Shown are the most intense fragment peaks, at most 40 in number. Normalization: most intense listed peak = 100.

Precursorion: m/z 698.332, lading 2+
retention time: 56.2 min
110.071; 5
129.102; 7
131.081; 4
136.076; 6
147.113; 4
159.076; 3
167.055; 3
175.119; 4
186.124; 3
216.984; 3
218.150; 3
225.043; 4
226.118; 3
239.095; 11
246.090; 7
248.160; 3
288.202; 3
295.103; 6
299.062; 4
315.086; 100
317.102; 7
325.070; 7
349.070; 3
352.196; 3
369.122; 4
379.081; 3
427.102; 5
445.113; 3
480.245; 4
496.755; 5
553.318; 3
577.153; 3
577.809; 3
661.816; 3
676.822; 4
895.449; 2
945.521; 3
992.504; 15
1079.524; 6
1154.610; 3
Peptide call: SAMNPTNTVFDAK
Estimated confidence: high, 90%
Source protein: non-chaperonin molecular chaperone ATPase (A0A0F7ST05) | Species: Phaffia rhodozyma | Precursor neutral mass: 1394.649 Da | Peptide ends: one end was not made by the enzyme
Ion assignments: y1-H2O+ (129.102); a2+ (131.081); y1+ (147.113); b2+ (159.076); y2+ (218.150); y4+ (480.245); y9++ (496.755); y8+ (895.449); y9+ (992.504)

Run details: Sampled organism(s): Phaffia rhodozyma. Recorded for this sample: strain: CBS 6938; material: cells; time: 12 h culture; extract: K-ε-GG ubiquitin remnant peptide enrichment. Protein digestion was performed with trypsin. Which instrument and fragmentation? Q Exactive HF-X and HCD.